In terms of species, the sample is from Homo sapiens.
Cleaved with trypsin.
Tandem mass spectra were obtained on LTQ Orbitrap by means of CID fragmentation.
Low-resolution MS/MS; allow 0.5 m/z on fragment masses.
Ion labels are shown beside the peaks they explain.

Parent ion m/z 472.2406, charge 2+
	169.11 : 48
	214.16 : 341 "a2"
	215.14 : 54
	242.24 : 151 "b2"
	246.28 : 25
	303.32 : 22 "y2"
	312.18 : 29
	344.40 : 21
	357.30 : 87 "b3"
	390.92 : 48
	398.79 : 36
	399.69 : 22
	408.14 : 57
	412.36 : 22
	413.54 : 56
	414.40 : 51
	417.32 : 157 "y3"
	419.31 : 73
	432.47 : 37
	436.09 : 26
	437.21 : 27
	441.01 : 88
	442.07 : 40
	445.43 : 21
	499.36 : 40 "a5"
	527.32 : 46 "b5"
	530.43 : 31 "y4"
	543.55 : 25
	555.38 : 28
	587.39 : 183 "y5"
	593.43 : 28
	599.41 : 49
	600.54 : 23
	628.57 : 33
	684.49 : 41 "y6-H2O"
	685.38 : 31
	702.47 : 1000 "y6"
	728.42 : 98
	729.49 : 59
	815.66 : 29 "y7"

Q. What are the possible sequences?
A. (+57.02)-AIDGINQR
Match confidence: 0.85

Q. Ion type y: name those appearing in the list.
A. y2, y3, y4, y5, y6 and y7.

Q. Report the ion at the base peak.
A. Ion y6 is the peak at m/z 702.47: the last 6 residues (DGINQR), charge 1+.

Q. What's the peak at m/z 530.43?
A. The annotation at m/z 530.43 is y4, which stands for the last 4 residues (INQR), charge 1+.